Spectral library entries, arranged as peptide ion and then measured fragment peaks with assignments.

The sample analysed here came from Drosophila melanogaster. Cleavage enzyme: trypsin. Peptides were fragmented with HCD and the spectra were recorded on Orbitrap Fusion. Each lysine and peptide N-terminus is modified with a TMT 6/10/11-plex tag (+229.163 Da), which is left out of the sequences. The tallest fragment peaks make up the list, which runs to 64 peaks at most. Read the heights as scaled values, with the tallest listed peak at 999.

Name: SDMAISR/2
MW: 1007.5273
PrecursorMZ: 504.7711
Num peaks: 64
120.08 74
136.08 73
157.11 25 y1-H2O
158.09 207 y1-NH3
175.12 611 y1
176.16 28
186.09 24
186.15 33
187.07 31
188.16 49
201.12 29 int. IS
202.12 38
203.08 27 int. MA
227.11 34
230.17 396 tag ion
244.09 27
244.14 25 y2-H2O
245.12 269 y2-NH3
248.18 222
262.15 99 y2
272.14 28
289.21 44 a1
317.20 67 b1
318.11 40 int. DMA
343.25 26
358.21 70 y3-NH3
360.24 40
375.23 44 y3
376.28 69
401.21 40
402.22 88
405.14 30
432.23 492 b2
446.27 53 y4
449.26 27
472.25 54
473.25 101
489.77 37
495.77 194 parent-H2O++
508.80 27
535.27 35 a3
559.30 38 y5-H2O
563.27 445 b3
577.31 572 y5
595.34 31
600.33 56
606.31 162 a4
608.32 63
609.34 195
634.31 999 b4
644.36 51
692.34 85 y6
719.40 99 a5
747.39 266 b5
779.37 131
806.43 31 a6
816.41 38 b6-H2O
833.39 50
834.43 68 b6
835.39 37
836.39 55
850.41 169
851.41 497
853.42 579
Probability correct: 0.99

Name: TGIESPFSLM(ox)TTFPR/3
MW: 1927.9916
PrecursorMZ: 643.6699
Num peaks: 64
120.08 89 imm F
157.10 37 int. SP-CO
173.13 79
175.12 126 y1
180.10 57
185.09 50 int. SP
199.07 43
217.13 173 int. PF-CO
230.17 219 tag ion
245.13 75 int. PF
248.18 96
255.14 221 y2-NH3
272.17 236 y2
314.15 183 int. SPF-H2O
331.22 67 b1
332.16 91 int. SPF
343.25 47
350.20 91
359.20 37
376.28 112
384.73 39
388.24 240 b2
398.72 38
400.28 38
402.21 58 y3-NH3
419.24 165 y3
456.34 32
473.33 190 a3
489.36 38
501.32 480 b3
513.36 49
520.29 190 y4
577.31 37
602.37 132 a4
603.33 33 y5-H2O
620.40 32
621.33 350 y5
630.37 764 b4
641.42 29
677.35 57
686.36 37
689.40 180 a5
699.39 496 b5-H2O
704.37 367 y6-CH4SO
717.40 999 b5
768.37 167 y6
817.46 159 y7-CH4SO
881.45 55 y7
886.47 72
904.49 344 y8-CH4SO
933.52 78 a7
961.52 98 b7
968.49 112 y8
1020.56 39 a8
1030.54 162 b8-H2O
1034.55 31
1048.55 78 b8
1049.55 91 b8 isotope
1051.56 119 y9-CH4SO
1052.56 125 y9-CH4SO isotope
1115.55 31 y9
1116.56 44
1148.61 41 y10-CH4SO
1149.61 70
Probability correct: 0.99

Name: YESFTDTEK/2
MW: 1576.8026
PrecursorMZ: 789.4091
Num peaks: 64
136.08 14 imm Y
173.15 31
175.16 25
176.16 55
186.15 39
188.16 74
229.17 28
230.17 999 tag ion
248.18 17
313.24 21
330.27 14
365.24 184 a1
376.28 368 y1
393.23 266 b1
487.31 17 y2-H2O
494.28 137 a2
505.32 143 y2
522.28 353 b2
562.34 29
581.31 64 a3
588.36 19 y3-H2O
591.30 34 b3-H2O
606.37 488 y3
609.31 230 b3
721.39 127 y4
728.38 107 a4
738.37 35 b4-H2O
756.38 147 b4
767.40 52
780.40 64 parent-H2O++
804.43 15 y5-H2O
813.40 20
822.44 145 y5
829.43 28 a5
839.41 18 b5-H2O
857.42 82 b5
874.45 17
888.45 40
899.42 14
900.47 20
928.43 16
954.44 30 b6-H2O
969.51 88 y6
972.45 407 b6
987.51 17
1029.46 16
1038.53 14 y7-H2O
1045.50 15 a7
1055.49 17 b7-H2O
1056.54 151 y7
1073.50 63 b7
1167.57 29 y8-H2O
1174.55 27 a8
1184.53 20 b8-H2O
1185.59 99 y8
1202.54 83 b8
1220.55 56
1348.65 72
1376.66 18
1401.67 19
1402.67 58
1419.68 108
1420.68 268
1422.69 189
Probability correct: 0.99

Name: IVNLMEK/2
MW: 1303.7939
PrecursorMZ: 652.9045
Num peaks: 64
120.08 38
143.12 35
171.08 32
171.11 24
173.15 33
176.16 47
186.15 31
188.16 48
214.12 26 int. VN
219.08 64
229.17 25
230.17 999 tag ion
260.11 23
286.14 27
315.26 303 a1
327.20 34 int. VNL
331.22 29
342.27 24
343.25 424 b1
357.72 24
376.28 542 y1
377.24 46
396.19 32
414.33 41 a2
442.32 199 b2
460.26 45
490.32 49
491.30 301
505.32 171 y2
528.37 29 a3
556.37 275 b3
574.38 87
575.29 304
603.41 30
604.39 239
636.36 214 y3
641.46 77 a4
644.39 59 parent-NH3++
669.45 173 b4
694.36 24
703.42 24
715.42 69
722.36 100
732.45 99
749.44 113 y4
781.39 31
800.49 112 b5
809.39 120
846.46 29 y5-NH3
848.40 48
863.49 222 y5
866.41 300
929.54 88 b6
947.55 43
951.50 36
962.56 265 y6
979.49 32
1075.64 67
1094.52 185
1130.66 26
1132.66 28
1146.68 116
1147.68 260
1149.68 238
Probability correct: 0.99